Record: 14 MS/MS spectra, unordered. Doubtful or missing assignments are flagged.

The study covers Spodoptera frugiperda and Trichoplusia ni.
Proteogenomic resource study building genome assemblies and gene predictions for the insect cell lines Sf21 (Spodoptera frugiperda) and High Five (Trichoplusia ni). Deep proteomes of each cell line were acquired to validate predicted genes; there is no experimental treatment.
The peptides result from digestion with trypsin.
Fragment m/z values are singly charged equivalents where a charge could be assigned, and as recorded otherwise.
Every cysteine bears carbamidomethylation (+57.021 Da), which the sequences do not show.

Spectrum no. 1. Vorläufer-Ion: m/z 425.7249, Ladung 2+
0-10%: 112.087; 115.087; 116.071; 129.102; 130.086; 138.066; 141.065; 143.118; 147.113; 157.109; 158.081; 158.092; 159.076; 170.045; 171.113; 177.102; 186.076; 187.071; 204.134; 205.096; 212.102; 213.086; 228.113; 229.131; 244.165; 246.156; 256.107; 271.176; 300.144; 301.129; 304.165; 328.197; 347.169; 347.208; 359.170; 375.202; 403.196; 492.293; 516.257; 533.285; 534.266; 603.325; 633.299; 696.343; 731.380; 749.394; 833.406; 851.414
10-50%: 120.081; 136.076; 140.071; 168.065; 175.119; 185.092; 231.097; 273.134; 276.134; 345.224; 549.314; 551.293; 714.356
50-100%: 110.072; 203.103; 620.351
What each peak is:
- R-NH3 immonium, 112.087
- F immonium, 120.081
- internal VA-CO, 143.118
- y1-H2O, 157.109
- y1-NH3, 158.092
- internal VA, 171.113
- y1, 175.119
- internal GF-CO, 177.102
- a2, 203.103
- internal GF, 205.096
- b2-H2O, 213.086
- y2-NH3, 229.131
- b2, 231.097
- y2, 246.156
- internal AGF, 276.134
- internal GFV, 304.165
- y3-NH3, 328.197
- y3, 345.224
- y7++, 375.202
- y4, 492.293
- y5, 549.314
- y6-NH3, 603.325
- y6, 620.351
- y7-H2O, 731.380
- y7, 749.394
Suggested sequence: TEAGFVAR
Confidence: 99%
Could also be: none found
Intensity explained: 49%

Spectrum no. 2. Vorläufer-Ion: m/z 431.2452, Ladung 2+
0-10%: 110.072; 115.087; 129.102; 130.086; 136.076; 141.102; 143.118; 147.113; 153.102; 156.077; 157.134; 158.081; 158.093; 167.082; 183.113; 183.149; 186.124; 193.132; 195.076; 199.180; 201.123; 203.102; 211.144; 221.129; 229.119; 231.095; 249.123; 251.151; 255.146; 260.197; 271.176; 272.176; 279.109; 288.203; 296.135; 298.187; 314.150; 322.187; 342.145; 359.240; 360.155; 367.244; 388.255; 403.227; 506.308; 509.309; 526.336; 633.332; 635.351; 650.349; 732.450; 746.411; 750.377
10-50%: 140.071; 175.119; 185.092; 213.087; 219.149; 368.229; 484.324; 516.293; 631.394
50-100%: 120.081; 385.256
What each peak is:
- F immonium, 120.081
- y1-NH3, 158.093
- y1, 175.119
- internal PL-CO, 183.149
- a2, 203.102
- internal PL, 211.144
- b2-H2O, 213.087
- internal TF-CO, 221.129
- b2, 231.095
- internal TF, 249.123
- y2-NH3, 271.176
- y2, 288.203
- b3-H2O, 360.155
- y3-H2O, 367.244
- y3-NH3, 368.229
- y3, 385.256
- y4, 484.324
- y5, 631.394
Suggested sequence: ETFVPLR
Confidence: 95%
Could also be: none found
Intensity explained: 58%

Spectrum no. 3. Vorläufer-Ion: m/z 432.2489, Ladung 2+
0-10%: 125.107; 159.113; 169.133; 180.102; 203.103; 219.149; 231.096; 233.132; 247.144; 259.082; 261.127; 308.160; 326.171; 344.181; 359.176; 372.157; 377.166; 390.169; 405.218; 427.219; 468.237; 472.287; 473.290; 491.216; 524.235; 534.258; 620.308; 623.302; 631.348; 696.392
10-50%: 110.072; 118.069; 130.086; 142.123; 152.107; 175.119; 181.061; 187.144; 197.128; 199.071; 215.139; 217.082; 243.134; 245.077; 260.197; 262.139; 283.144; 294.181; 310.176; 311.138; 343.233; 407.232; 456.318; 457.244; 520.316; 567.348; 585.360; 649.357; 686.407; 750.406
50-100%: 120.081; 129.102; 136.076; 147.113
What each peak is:
- y1-H2O, 129.102
- y1-NH3, 130.086
- y1, 147.113
- a2, 187.144
- b2-H2O, 197.128
- b2, 215.139
- y2, 260.197
- b3-H2O, 326.171
- y3-CH4SO, 343.233
- b3, 344.181
- internal ELM(ox)-H2O, 372.157
- internal ELM(ox), 390.169
- y3, 407.232
- y4-CH4SO, 456.318
- internal TELM(ox), 491.216
- y4, 520.316
- y5-CH4SO, 585.360
- y5-H2O, 631.348
- y5, 649.357
- y6-CH4SO, 686.407
- y6, 750.406
Suggested sequence: LTELM(ox)LK
Confidence: 95%
Could also be: none found
Intensity explained: 40%

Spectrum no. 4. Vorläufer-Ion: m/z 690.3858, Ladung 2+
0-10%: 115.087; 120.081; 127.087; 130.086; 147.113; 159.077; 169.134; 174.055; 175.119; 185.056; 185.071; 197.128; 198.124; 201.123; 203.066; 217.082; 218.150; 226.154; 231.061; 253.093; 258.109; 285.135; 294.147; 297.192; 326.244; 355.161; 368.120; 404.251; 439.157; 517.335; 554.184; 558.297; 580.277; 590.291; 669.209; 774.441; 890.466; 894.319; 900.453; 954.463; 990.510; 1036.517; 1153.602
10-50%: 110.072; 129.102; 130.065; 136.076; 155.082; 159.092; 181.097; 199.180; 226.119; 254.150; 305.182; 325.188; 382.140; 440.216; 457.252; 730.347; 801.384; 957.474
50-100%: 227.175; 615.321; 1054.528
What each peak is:
- internal PG-CO, 127.087
- internal PG, 155.082
- internal GT, 159.077
- internal VP-CO, 169.134
- y1, 175.119
- internal VP, 197.128
- a2, 199.180
- b2, 227.175
- internal VPG, 254.150
- internal PGVA, 325.188
- b3, 326.244
- internal PGVAD, 440.216
- y4, 457.252
- y5, 558.297
- y6, 615.321
- y7, 730.347
- y8, 801.384
- y9, 900.453
- y10, 957.474
- y11-H2O, 1036.517
- y11, 1054.528
- y12, 1153.602
Suggested sequence: ILVPGVADGTPNAR
Confidence: 99%
Could also be: none found
Intensity explained: 65%

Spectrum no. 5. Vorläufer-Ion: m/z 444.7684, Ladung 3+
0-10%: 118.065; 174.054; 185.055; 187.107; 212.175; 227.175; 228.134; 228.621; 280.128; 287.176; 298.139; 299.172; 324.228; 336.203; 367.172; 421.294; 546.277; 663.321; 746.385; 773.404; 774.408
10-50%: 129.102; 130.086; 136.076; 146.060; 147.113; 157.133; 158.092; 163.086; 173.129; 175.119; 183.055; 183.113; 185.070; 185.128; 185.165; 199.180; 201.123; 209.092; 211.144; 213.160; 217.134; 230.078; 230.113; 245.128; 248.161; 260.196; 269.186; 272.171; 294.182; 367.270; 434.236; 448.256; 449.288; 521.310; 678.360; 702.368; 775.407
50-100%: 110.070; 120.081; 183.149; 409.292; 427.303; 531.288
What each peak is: no assignments
Suggested sequence: unassigned

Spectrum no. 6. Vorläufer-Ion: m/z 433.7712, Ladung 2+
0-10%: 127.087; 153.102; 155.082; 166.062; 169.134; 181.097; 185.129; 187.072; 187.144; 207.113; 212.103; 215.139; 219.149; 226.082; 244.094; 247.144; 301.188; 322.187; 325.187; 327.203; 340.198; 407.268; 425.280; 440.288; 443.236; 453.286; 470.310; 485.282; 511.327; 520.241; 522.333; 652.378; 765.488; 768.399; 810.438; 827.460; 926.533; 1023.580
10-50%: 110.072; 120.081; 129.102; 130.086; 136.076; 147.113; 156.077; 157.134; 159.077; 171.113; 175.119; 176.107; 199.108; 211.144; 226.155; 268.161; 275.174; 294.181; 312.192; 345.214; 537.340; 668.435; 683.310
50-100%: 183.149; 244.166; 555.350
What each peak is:
- y1-H2O, 129.102
- y1-NH3, 130.086
- y1, 147.113
- a2, 171.113
- b2-H2O, 181.097
- internal PL-CO, 183.149
- internal LT-CO, 187.144
- b2, 199.108
- internal PL, 211.144
- internal LT, 215.139
- y2-H2O, 226.155
- y2, 244.166
- b3-H2O, 294.181
- b3, 312.192
- y3-H2O, 327.203
- y3, 345.214
- internal LPLT, 425.280
- y4-H2O, 440.288
- b5, 522.333
- y5-H2O, 537.340
- y5, 555.350
- y6, 668.435
- y7, 765.488
Suggested sequence: TPLPLTPK
Confidence: 90%
Could also be: none found
Intensity explained: 66%

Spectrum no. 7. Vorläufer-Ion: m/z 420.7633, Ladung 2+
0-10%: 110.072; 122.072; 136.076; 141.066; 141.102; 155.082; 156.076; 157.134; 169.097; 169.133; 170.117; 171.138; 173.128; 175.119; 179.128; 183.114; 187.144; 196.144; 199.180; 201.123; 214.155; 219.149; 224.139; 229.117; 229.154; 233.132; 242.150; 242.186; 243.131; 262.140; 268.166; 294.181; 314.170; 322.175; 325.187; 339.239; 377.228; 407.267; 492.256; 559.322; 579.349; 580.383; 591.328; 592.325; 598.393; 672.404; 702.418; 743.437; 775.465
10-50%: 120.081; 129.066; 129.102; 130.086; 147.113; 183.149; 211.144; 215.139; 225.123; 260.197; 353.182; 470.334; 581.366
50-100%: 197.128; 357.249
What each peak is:
- y1-H2O, 129.102
- y1-NH3, 130.086
- y1, 147.113
- internal IP-CO, 183.149
- internal IP, 211.144
- internal IQ-CO, 214.155
- a2, 215.139
- b2-H2O, 225.123
- internal IQ, 242.150
- y2-H2O, 242.186
- b2, 243.131
- y2, 260.197
- y3-H2O, 339.239
- b3-H2O, 353.182
- y3, 357.249
- y4, 470.334
- y5-NH3, 581.366
- y5, 598.393
Suggested sequence: EIQIPLK
Confidence: 90%
Could also be: none found
Intensity explained: 61%

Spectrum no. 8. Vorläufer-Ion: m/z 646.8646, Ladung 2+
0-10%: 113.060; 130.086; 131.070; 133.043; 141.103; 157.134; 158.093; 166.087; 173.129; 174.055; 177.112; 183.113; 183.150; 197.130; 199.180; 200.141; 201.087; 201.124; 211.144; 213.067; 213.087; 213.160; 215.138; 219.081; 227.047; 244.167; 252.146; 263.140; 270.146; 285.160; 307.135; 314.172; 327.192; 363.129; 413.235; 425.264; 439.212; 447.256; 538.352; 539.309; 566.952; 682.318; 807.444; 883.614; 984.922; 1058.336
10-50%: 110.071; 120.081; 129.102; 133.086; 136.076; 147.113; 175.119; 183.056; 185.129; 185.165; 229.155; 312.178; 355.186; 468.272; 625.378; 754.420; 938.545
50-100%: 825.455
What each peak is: no assignments
Suggested sequence: none found

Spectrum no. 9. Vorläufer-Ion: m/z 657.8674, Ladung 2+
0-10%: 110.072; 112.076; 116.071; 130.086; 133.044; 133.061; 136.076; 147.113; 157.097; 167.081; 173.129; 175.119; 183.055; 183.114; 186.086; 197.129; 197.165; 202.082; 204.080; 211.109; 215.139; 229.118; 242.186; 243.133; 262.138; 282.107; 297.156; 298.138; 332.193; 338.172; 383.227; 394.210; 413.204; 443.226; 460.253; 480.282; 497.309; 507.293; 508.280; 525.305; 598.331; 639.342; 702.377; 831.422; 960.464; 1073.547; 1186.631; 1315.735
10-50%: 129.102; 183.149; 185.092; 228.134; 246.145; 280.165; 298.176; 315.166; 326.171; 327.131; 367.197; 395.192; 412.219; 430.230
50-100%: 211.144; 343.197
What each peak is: no assignments
Suggested sequence: not identified

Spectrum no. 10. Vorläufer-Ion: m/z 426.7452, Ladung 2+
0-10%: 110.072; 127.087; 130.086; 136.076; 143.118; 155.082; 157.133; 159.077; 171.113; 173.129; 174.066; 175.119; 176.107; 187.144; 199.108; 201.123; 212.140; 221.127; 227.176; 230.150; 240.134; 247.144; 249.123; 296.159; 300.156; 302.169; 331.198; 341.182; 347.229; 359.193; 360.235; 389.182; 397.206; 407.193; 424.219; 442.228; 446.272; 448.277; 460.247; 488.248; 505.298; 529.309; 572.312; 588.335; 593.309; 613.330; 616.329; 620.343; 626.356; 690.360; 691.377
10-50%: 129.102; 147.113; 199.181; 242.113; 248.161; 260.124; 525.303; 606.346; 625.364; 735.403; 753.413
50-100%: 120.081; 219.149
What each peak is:
- F immonium, 120.081
- y1-H2O, 129.102
- y1-NH3, 130.086
- y1, 147.113
- internal TG, 159.077
- internal TV-CO, 173.129
- internal TV, 201.123
- a2, 219.149
- internal FT-CO, 221.127
- y2-H2O, 230.150
- internal TGT-H2O, 242.113
- b2, 247.144
- y2, 248.161
- internal FT, 249.123
- internal TGT, 260.124
- internal TVT, 302.169
- y3, 347.229
- internal TGTV, 359.193
- internal FTGT, 407.193
- y4, 448.277
- b5-H2O, 488.248
- y5, 505.298
- y6-H2O, 588.335
- y6, 606.346
- y7-H2O, 735.403
- y7, 753.413
Suggested sequence: VFTGTVTK
Confidence: 99%
Could also be: none found
Intensity explained: 66%

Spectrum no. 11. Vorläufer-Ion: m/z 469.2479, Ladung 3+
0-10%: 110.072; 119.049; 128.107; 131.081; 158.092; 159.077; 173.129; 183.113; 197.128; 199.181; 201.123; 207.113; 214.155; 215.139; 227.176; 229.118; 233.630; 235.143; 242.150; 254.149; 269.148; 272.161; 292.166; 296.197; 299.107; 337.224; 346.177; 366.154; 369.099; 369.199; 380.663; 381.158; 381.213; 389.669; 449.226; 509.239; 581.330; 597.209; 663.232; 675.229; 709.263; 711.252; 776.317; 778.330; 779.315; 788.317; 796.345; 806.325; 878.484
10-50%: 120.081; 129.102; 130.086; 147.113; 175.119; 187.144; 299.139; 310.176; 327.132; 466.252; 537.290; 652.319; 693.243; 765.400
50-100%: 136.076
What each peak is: no assignments
Suggested sequence: no confident match

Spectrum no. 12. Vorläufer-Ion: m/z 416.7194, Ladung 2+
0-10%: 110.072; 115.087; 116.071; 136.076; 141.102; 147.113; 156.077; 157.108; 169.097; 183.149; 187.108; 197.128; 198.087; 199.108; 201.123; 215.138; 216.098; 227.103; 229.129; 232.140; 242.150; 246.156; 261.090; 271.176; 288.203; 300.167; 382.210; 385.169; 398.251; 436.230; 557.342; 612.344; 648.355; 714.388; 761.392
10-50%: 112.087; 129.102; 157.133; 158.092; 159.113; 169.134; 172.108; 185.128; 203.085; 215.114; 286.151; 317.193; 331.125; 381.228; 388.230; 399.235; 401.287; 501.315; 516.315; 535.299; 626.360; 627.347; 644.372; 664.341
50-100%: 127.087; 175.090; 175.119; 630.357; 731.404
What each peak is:
- R-NH3 immonium, 112.087
- y1-H2O, 157.108
- y1-NH3, 158.092
- a2, 175.090
- y1, 175.119
- b2, 203.085
- y2-NH3, 229.129
- y2, 246.156
- y3-NH3, 300.167
- y3, 317.193
- y4, 388.230
- y5, 501.315
- y6-H2O, 612.344
- y6, 630.357
- y7, 761.392
Suggested sequence: AMELAAAR
Confidence: 98%
Could also be: none found
Intensity explained: 36%

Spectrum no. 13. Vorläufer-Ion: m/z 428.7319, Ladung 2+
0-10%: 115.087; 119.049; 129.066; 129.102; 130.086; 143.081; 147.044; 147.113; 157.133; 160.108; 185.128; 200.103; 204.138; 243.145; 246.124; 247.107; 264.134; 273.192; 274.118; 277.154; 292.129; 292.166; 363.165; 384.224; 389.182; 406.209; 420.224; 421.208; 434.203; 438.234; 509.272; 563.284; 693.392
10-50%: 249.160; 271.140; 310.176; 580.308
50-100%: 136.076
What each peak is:
- internal AA-CO, 115.087
- y1-H2O, 129.102
- y1-NH3, 130.086
- Y immonium, 136.076
- internal AA, 143.081
- y1, 147.113
- internal IA-CO, 157.133
- internal IA, 185.128
- internal AQ, 200.103
- a2, 249.160
- internal QY-CO, 264.134
- internal AAQ, 271.140
- b2, 277.154
- internal QY, 292.129
- y2-H2O, 292.166
- y2, 310.176
- internal AQY, 363.165
- internal IAAQ, 384.224
- y3-H2O, 420.224
- y3-NH3, 421.208
- internal AAQY, 434.203
- y3, 438.234
- y4, 509.272
- y5-NH3, 563.284
- y5, 580.308
- y6, 693.392
Suggested sequence: YIAAQYK
Confidence: 98%
Could also be: none found
Intensity explained: 94%

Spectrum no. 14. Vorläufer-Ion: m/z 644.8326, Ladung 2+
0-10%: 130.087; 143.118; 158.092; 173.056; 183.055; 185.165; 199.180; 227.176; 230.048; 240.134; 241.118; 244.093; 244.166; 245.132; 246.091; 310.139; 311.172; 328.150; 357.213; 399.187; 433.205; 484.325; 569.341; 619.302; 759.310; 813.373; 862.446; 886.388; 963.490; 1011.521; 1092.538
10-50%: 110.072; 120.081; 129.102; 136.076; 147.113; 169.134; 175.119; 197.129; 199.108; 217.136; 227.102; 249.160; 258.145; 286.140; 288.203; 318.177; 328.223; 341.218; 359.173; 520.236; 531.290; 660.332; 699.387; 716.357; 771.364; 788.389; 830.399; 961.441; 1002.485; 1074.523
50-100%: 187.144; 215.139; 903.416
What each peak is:
- y1-H2O, 129.102
- y1-NH3, 130.087
- y1, 147.113
- a2, 187.144
- b2-H2O, 197.129
- b2, 215.139
- internal NPV, 311.172
- y3, 318.177
- b3, 328.223
- internal LMN, 359.173
- internal PVSD, 399.187
- y4, 433.205
- y5, 520.236
- y6, 619.302
- y7, 716.357
- y8-NH3, 813.373
- y8, 830.399
- y9, 961.441
- y10, 1074.523
Suggested sequence: TLLMNPVSDGNK
Confidence: 99%
Could also be: none found
Intensity explained: 40%